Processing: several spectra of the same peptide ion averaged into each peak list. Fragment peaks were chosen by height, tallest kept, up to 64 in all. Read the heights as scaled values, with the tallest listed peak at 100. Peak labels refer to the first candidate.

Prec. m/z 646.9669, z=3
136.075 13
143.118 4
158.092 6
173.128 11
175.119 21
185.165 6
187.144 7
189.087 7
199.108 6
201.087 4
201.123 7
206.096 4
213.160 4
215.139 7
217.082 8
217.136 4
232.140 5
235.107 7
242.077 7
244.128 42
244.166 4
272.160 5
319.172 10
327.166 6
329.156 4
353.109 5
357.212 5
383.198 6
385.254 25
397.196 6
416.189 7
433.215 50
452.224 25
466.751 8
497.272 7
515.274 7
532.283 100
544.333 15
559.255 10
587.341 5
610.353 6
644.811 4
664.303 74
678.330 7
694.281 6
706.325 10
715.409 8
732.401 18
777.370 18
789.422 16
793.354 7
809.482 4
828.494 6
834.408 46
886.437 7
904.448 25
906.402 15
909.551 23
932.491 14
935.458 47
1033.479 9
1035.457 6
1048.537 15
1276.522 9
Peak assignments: 175.12 [y1 +R], 232.14 [y2 +G], 319.17 [y3 +S], 433.22 [y4 +N], 532.28 [y5 +V], 732.40 [y7 +SI], 789.42 [y8 +G], 904.45 [y9 +N[+0.9840]], 559.26 [b5], 706.33 [b6 +F], 906.40 [b8 +AE], 158.09 [y1-17], 416.19 [y4-17], 886.44 [y9-18], 1276.52 [b12-18], 678.33 [a6], 357.21 [internal GSIV]
Peptide: LPSTC[+57.0215]FAEEN[+0.9840]GSIVNSGR
Confidence: firm, 99%
Explained intensity: 36%; Source protein: Formate dehydrogenase-O major subunit (fdoG, P32176); Protein's organism: Escherichia coli

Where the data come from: The sample was taken from Escherichia coli. The experiment used HCD for fragmentation.